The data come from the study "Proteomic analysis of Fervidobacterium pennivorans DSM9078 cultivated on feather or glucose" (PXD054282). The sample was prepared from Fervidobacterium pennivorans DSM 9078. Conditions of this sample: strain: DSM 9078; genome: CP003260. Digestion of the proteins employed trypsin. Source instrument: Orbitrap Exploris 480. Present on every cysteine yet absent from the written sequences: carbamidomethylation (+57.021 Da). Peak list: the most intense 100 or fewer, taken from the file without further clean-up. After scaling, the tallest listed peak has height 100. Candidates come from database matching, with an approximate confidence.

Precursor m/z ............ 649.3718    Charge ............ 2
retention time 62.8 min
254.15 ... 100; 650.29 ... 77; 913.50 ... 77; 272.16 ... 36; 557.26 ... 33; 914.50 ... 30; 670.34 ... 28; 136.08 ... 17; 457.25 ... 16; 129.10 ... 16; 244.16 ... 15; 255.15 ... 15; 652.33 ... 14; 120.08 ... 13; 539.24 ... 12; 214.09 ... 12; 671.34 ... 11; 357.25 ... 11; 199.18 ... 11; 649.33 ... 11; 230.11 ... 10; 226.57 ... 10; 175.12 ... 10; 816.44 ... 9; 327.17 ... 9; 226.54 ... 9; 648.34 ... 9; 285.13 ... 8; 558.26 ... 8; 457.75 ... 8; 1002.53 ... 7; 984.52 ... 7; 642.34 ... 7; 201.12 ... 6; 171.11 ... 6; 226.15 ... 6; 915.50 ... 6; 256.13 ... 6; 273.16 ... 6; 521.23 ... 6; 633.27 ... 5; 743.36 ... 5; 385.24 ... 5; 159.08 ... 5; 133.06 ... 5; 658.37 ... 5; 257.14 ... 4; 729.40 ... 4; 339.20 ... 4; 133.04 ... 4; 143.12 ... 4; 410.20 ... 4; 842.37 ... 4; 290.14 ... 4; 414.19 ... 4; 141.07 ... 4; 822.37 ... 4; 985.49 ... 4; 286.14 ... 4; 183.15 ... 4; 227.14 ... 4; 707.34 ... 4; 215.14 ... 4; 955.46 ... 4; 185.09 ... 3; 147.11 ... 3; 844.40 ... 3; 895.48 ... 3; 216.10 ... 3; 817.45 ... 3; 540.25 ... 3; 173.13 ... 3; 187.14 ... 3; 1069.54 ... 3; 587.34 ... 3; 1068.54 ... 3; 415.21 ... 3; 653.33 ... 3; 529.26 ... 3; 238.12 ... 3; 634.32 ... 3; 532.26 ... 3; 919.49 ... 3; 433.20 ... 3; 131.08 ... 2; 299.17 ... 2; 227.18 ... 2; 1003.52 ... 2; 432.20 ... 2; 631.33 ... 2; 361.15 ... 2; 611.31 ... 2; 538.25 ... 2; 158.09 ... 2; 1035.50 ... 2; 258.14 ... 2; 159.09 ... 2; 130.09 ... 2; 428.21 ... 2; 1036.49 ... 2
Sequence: GTLIPSAATEIPK (prob. 0.99)
Modifications: none | Formula: C58H100N14O19 | Theoretical neutral mass: 1296.7289 Da | Bonds covered: 10 of 12 | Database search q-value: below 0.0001 | Source protein: ABC-type dipeptide transport system, periplasmic component (Ferpe_1462, H9UDD8) | Organism: Fervidobacterium pennivorans | Residues the ladder does not order: G1-T2, T9-E10
Assignments: y1-H2O at 129.10; y1-NH3 at 130.09; a2 at 131.08; b2-H2O at 141.07; y1 at 147.11; b2 at 159.08; int. PS at 185.09; int. TL-CO at 187.14; int. LI-CO at 199.18; int. TL at 215.14; y2-H2O at 226.15; y2-NH3 at 227.14; int. LI at 227.18; int. SAA at 230.11; int. PSA-H2O at 238.12; y2 at 244.16; b3-H2O at 254.15; b3-H2O isotope at 255.15; int. PSA at 256.13; b3 at 272.16; int. PSAA at 327.17; y3 at 357.25; b4 at 385.24; int. PSAAT at 428.21; y9++ at 457.25; y9++ isotope at 457.75; int. PSAATE at 557.26; int. PSAATE isotope at 558.26; y5 at 587.34; y6 at 658.37; y7 at 729.40; y8 at 816.44; y8 isotope at 817.45; y9-H2O at 895.48; y9 at 913.50; y9 isotope at 914.50; y9 2nd isotope at 915.50